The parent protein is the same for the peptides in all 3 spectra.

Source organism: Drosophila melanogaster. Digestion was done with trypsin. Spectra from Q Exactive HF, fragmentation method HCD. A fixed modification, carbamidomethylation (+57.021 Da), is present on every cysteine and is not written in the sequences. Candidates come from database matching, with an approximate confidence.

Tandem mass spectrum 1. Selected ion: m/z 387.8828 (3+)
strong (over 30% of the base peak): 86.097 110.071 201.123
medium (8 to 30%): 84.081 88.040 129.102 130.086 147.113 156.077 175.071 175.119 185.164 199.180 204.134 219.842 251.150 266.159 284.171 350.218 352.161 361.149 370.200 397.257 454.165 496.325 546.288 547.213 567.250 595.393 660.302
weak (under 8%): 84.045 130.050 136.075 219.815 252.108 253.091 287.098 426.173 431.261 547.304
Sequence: DSNHIVVLHK
Conf.: 0.99
Runners-up: none close
Annotated peaks: 147.11 -> y1; 284.17 -> y2; 397.26 -> y3; 496.33 -> y4; 595.39 -> y5; 454.17 -> b4; 567.25 -> b5; 129.10 -> y1-H2O; 130.09 -> y1-NH3; 266.16 -> y2-H2O; 88.04 -> a1; 175.07 -> a2; 426.17 -> a4; 251.15 -> internal HI; 252.11 -> internal NH; 350.22 -> internal HIV; 84.08 -> imm K-NH3; 86.10 -> imm L/I; 110.07 -> imm H

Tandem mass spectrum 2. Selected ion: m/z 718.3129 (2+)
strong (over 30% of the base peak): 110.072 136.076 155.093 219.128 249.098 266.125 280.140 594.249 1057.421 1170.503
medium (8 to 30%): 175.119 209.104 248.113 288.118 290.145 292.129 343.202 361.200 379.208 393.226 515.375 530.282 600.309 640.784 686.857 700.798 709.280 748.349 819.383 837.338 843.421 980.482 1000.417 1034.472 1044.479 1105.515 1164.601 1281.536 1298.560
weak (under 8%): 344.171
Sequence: HQLGYQDAMCGR
Conf.: 0.99
Runners-up: none close
Annotated peaks: 175.12 -> y1; 594.25 -> y5; 709.28 -> y6; 837.34 -> y7; 1057.42 -> y9; 1170.50 -> y10; 1298.56 -> y11; 266.13 -> b2; 379.21 -> b3; 1281.54 -> y11-NH3; 640.78 -> y11-H2O++; 248.11 -> b2-H2O; 249.10 -> b2-NH3; 361.20 -> b3-H2O; 292.13 -> internal YQ; 110.07 -> imm H; 136.08 -> imm Y
Another precursor seems to contribute: AHALHIELM(+15.99)DDR/2 at m/z 718.85, with 209.10 -> b2; 280.14 -> b3; 290.15 -> y2; 393.23 -> b4; 530.28 -> b5; 1044.48 -> y8

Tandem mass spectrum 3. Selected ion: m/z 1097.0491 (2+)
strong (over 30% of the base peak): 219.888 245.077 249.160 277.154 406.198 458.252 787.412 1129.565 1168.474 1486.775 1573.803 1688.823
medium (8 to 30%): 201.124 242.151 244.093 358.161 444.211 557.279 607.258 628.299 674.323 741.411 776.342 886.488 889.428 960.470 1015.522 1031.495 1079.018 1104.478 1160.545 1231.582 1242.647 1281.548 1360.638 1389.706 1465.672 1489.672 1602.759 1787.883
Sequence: YLEVDSPFLNEVLSEPWR
Conf.: 0.99
Runners-up: none close
Annotated peaks: 458.25 -> y3; 674.32 -> y5; 787.41 -> y6; 886.49 -> y7; 1015.52 -> y8; 1129.57 -> y9; 1242.65 -> y10; 1389.71 -> y11; 1486.78 -> y12; 1573.80 -> y13; 1688.82 -> y14; 1787.88 -> y15; 277.15 -> b2; 406.20 -> b3; 249.16 -> a2; 201.12 -> internal LS; 244.09 -> internal NE

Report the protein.
carnitine O-palmitoyltransferase (whd, Q9V3K9).

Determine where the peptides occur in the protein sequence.
DSNHIVVLHK (329-338), HQLGYQDAMCGR (637-648), YLEVDSPFLNEVLSEPWR (663-680).

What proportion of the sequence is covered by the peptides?
Sequence coverage: 40/782 residues, 5%.